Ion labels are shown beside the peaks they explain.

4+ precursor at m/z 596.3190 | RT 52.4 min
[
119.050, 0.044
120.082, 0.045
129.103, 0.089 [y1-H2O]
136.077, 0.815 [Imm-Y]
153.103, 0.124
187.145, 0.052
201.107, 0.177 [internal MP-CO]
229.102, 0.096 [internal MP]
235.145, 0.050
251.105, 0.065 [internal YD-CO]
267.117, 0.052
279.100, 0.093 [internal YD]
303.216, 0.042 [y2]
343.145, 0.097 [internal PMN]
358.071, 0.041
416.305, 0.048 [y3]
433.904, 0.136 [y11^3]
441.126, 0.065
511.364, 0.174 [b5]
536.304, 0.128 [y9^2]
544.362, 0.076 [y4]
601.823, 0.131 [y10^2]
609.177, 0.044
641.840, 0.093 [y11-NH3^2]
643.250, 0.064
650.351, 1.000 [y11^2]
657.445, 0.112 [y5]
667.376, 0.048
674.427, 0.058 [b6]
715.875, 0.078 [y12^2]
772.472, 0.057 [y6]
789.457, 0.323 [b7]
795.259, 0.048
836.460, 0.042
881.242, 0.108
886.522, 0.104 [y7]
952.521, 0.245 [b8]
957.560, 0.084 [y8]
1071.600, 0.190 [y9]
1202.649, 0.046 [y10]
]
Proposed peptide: KVVALYDYMPMNANDLQLRK (0.99)
PTMs: none | Precursor mass error: +9.8 ppm | Bond coverage: 14 of 19 | Taxon: Homo sapiens | Neutral mass: 2381.247 Da

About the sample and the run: Source species: Homo sapiens. The sample was digested using trypsin. The spectra were recorded with HCD fragmentation.